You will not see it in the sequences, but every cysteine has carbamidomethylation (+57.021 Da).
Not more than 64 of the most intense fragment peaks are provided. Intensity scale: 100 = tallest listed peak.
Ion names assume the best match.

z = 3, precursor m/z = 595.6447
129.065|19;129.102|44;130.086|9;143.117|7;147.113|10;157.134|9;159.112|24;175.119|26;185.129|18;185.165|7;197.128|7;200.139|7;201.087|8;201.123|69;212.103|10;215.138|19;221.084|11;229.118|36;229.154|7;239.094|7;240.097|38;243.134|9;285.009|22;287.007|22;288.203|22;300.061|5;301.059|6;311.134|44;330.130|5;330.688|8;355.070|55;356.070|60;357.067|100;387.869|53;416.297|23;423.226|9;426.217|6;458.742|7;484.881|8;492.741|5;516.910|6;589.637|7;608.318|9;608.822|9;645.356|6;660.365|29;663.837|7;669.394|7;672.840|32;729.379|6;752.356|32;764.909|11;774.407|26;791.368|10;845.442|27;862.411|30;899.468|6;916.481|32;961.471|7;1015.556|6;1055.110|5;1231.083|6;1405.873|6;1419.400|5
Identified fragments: 147.113 y1 | 416.297 y3 | 660.365 y5 | 330.688 y5(2+) | 774.407 y6 | 845.442 y7 | 423.226 y7(2+) | 916.481 y8 | 458.742 y8(2+) | 1015.556 y9 | 608.318 y11(2+) | 672.840 y12(2+) | 729.379 y13(2+) | 764.909 y14(2+) | 129.102 y1-18 | 130.086 y1-17 | 200.139 y3-17(2+) | 899.468 y8-17 | 663.837 y12-18(2+) | 240.097 b2-17 | 311.134 b3-17 | 752.356 b7-18 | 589.637 prec-18(3+) | 330.130 EAE internal | 608.822 y11(2+) iso1
Top candidate: QQALEAEVAANEDRIK [confident]
Modifications: none
Elemental formula: C74H125N23O28
Theoretical neutral mass: 1783.9064 Da
Share of listed intensity explained: 37%

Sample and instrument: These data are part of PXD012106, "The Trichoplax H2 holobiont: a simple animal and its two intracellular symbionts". The sample derives from Trichoplax sp. H2. Recorded for this sample: material: whole animals. The proteins were cleaved with trypsin. The fragmentation method was HCD, and the measurements were made on Q Exactive.